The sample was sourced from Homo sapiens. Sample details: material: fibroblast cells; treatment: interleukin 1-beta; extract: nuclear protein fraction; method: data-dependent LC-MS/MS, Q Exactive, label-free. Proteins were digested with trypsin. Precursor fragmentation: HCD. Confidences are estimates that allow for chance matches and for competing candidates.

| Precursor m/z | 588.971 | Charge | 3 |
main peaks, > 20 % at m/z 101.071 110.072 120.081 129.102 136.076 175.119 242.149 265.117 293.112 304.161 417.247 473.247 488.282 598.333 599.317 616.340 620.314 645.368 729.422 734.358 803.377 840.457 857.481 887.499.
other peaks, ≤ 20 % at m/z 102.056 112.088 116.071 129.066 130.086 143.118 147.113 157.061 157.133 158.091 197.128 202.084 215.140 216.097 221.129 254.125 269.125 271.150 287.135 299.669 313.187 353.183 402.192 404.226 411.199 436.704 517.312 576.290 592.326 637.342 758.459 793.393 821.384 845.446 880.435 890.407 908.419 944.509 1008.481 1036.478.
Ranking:
#1 NRTTFNSSQLQALER | confident, 99%
Theoretical neutral mass: 1763.8915 Da
Matched intensity: 64%
Backbone bonds with an ion: 12 of 14
Precursor neutral mass: 1763.891 Da
Annotated peaks: immonium Q 101.071, immonium E 102.056, immonium R-NH3 112.088, immonium F 120.081, y1-NH3 158.091, y1 175.119, SQ internal 216.097, QL internal 242.149, b2-NH3 254.125, b2 271.150, y2-NH3 287.135, y5-H2O^2 299.669, y2 304.161, LQA internal 313.187, b7-H2O^2 402.192, b7^2 411.199, y3 417.247, b4 473.247, y4 488.282, y5-H2O 598.333, y5-NH3 599.317, y5 616.340, b5 620.314, y6 729.422, b6 734.358, a7 793.393, b7-H2O 803.377, b7 821.384, y7-NH3 840.457, y7 857.481, b8-H2O 890.407, b8 908.419, y8 944.509, a9 1008.481, b9 1036.478